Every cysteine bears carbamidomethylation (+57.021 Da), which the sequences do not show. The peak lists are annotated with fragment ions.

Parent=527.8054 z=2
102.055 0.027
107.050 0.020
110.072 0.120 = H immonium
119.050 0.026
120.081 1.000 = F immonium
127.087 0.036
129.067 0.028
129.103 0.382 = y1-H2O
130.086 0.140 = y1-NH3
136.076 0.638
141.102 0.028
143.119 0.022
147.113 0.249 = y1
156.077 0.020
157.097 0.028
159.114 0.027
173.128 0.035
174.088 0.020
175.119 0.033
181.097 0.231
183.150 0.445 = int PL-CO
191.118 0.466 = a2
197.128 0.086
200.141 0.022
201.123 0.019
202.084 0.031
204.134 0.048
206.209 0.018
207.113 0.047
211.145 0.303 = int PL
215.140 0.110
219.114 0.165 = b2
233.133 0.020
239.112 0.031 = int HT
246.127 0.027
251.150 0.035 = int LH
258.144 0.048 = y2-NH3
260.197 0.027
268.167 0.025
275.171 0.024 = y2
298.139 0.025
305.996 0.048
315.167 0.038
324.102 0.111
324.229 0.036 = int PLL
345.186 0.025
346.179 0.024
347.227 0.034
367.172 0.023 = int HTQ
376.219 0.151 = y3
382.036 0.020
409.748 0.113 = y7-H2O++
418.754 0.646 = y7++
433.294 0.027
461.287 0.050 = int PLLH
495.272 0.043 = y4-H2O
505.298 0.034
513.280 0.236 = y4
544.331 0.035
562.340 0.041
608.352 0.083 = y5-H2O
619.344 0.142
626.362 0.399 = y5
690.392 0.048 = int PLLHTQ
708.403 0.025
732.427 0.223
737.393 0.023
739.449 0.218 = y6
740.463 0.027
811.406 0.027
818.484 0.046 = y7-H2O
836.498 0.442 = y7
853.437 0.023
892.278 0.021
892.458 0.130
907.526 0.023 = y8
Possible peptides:
1) FAPLLHTQK (prob. 99%)
Modified residues: none
Calculated mass: 1053.5971 Da
Intensity explained: 68%
Bonds covered: 8 of 8
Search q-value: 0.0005
Protein: Adenosine deaminase (add, Q186V5)
Location: 98-106
Species: Clostridioides difficile
Neutral mass: 1053.596 Da
Order taken from the database: none
Likely also present: YCINSASLK (2+), giving y2 260.197, b2 324.102, y3 347.227, y5 505.298, y6 619.344, y7 732.427, y8 892.458

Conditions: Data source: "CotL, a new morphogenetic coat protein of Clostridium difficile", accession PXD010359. The sample is from Clostridioides difficile 630. Conditions of this sample: strain: 630; material: spores; extract: total spore proteins, urea 8 M. Digestion enzyme: trypsin. Mass spectrometer: Q Exactive HF. Fragmentation method: HCD.